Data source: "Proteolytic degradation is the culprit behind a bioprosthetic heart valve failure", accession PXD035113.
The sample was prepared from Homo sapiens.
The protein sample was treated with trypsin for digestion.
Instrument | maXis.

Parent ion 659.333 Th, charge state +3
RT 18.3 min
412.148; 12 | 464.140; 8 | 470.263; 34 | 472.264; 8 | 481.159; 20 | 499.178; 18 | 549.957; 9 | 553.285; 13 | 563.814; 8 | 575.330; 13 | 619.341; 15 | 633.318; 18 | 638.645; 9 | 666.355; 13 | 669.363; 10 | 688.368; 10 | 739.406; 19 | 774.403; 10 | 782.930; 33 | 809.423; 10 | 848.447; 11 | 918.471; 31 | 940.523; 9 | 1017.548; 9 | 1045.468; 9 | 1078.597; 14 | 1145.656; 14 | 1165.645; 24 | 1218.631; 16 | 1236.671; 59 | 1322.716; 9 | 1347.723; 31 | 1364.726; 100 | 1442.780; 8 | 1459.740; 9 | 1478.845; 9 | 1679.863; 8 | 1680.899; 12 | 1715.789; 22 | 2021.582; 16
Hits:
- [Glu->pyro-Glu]-ENADSLQASLRPHADELK (prob. 0.40)
Fragment ions:
* 412.148 = b4
* 481.159 = b5-H2O
* 499.178 = b5
* 739.406 = y13^2+
* 774.403 = y14-NH3^2+
* 782.930 = y14^2+
* 809.423 = y7
* 1078.597 = y9
* 1165.645 = y10
* 1236.671 = y11
* 1347.723 = y12-NH3
* 1364.726 = y12
* 1679.863 = y15